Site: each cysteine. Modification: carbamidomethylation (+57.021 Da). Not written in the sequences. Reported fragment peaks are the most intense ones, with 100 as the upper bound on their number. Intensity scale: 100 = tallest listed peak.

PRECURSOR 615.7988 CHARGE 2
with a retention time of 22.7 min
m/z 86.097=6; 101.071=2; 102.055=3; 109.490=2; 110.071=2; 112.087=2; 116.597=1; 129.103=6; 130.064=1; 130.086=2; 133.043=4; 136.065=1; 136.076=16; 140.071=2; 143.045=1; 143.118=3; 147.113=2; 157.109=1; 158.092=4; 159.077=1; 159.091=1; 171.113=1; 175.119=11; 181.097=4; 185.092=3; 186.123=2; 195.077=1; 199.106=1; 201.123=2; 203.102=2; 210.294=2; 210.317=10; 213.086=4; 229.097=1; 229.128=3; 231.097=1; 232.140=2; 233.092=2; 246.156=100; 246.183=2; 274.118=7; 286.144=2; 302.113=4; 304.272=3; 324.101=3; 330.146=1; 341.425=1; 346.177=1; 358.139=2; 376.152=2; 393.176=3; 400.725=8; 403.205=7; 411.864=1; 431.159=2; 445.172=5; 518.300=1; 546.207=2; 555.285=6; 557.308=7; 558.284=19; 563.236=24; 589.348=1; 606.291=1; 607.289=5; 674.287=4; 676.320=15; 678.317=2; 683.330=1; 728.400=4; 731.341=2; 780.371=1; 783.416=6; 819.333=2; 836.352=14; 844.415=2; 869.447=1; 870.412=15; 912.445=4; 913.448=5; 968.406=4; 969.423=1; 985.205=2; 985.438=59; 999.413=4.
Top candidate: DWESRPVDAR
Match probability: 0.99
Modifications: none | Elemental formula: C52H79N17O18 | Intensity explained: 56% | Bond coverage: 7 of 9 | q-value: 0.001 | Residues the ladder does not order: S4-R5, P6-V7
Fragment matches: {"246.156": "y2", "985.438": "b8", "558.284": "y9²⁺", "870.412": "b7", "175.119": "y1", "400.725": "y7²⁺", "557.308": "y5", "274.118": "a2", "783.416": "y7-NH3", "607.289": "precursor-NH3²⁺", "913.448": "y8-NH3 iso1", "302.113": "b2", "912.445": "y8-NH3", "674.287": "b5", "158.092": "y1-NH3", "968.406": "b8-NH3", "102.055": "imm E", "229.128": "y2-NH3", "112.087": "imm R-NH3", "431.159": "b3", "159.091": "imm W", "157.109": "y1-H2O"}

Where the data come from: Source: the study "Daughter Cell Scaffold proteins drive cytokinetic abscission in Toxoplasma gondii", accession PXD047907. Taxonomy: Toxoplasma gondii GT1. Sample details: material: tachyzoites. Digestion of the proteins employed trypsin. What were the spectra measured on? Q Exactive.